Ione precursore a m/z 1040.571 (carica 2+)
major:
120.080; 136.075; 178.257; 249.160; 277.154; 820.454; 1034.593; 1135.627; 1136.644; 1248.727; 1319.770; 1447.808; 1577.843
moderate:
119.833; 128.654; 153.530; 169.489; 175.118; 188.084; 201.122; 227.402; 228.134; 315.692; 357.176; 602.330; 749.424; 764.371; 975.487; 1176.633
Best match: LYVQEQALTTIAFIAEAAK
Est. probability: 90%
Mods: none
Molecular formula: C96H154N22O29
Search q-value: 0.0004
Measured neutral mass: 2079.127 Da
Order taken from the database: L1-Y2, V3-E5, T10-I11, F13-K19
Ions assigned:
ion	m/z
imm. F	120.08
imm. Y	136.08
y2-NH3	201.12
VQ internal	228.13
a2	249.16
b2	277.15
VQE internal	357.18
y7	749.42
y8	820.45
y10	1034.59
y11	1135.63
y12	1248.73
y13	1319.77
y14	1447.81

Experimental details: Experimental condition: organism: Saccharomyces cerevisiae. Proteins were subjected to digestion with trypsin. Fragment ions were generated by HCD.